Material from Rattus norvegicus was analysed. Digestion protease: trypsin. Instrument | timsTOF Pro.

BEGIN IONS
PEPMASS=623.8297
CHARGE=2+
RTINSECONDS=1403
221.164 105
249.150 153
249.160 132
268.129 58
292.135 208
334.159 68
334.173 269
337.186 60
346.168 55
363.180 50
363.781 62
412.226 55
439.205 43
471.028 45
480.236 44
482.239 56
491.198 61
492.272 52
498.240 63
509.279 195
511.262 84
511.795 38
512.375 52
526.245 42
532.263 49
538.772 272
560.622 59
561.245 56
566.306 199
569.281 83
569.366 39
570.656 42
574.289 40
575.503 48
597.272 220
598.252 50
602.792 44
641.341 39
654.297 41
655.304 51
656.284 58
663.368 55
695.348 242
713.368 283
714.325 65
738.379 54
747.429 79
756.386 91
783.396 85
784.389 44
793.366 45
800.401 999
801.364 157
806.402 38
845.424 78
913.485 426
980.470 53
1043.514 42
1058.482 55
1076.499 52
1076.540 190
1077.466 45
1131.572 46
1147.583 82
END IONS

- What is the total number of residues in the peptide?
  Residue count: 12.

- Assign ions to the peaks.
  {"b3": 334.173, "y4": 412.226, "int FGPH": 439.205, "y5": 509.279, "y10++": 538.772, "y6": 566.306, "y11++": 574.289, "y7": 713.368, "b7": 738.379, "y8": 800.401, "y9": 913.485, "b10": 1043.514, "y10": 1076.540, "y11": 1147.583}

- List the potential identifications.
  VAYISFGPHAGK
Match confidence: 0.99
Lower-ranked matches: none in contention